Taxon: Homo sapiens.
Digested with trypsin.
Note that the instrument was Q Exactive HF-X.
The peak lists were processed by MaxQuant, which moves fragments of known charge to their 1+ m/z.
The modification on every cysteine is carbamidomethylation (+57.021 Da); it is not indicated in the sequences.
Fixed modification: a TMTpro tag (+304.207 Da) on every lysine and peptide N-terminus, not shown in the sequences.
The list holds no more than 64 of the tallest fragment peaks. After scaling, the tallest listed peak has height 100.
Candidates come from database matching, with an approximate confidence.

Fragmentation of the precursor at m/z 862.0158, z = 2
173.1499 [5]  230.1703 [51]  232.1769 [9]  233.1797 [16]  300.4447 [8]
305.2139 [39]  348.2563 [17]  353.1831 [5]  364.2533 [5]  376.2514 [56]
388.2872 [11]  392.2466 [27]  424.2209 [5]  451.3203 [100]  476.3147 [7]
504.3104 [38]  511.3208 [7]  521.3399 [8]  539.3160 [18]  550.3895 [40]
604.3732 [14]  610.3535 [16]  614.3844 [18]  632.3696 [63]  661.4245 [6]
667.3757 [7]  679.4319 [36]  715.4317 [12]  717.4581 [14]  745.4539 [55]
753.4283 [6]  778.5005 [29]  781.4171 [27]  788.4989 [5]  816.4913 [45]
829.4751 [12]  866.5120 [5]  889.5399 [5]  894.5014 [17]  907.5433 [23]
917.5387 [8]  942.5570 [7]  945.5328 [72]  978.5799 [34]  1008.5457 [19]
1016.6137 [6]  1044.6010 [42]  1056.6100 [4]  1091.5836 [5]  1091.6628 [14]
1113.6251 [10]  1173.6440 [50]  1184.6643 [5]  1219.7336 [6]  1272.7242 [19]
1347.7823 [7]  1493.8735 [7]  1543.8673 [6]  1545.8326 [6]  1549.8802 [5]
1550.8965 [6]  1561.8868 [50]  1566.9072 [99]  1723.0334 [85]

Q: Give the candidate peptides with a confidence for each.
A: AQQLAEVEVK, 0.99

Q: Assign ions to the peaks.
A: 305.2139 (intact tag), 348.2563 (a1+), 376.2514 (b1+), 451.3203 (y1+), 476.3147 (a2+), 504.3104 (b2+), 550.3895 (y2+), 604.3732 (a3+), 632.3696 (b3+), 661.4245 (y3-H2O+), 679.4319 (y3+), 717.4581 (a4+), 745.4539 (b4+), 778.5005 (y4+), 788.4989 (a5+), 816.4913 (b5+), 889.5399 (y5-H2O+), 907.5433 (y5+), 917.5387 (a6+), 945.5328 (b6+), 978.5799 (y6+), 1016.6137 (a7+), 1044.6010 (b7+), 1091.6628 (y7+), 1173.6440 (b8+), 1219.7336 (y8+), 1272.7242 (b9+), 1347.7823 (y9+), 1723.0334 (parent+)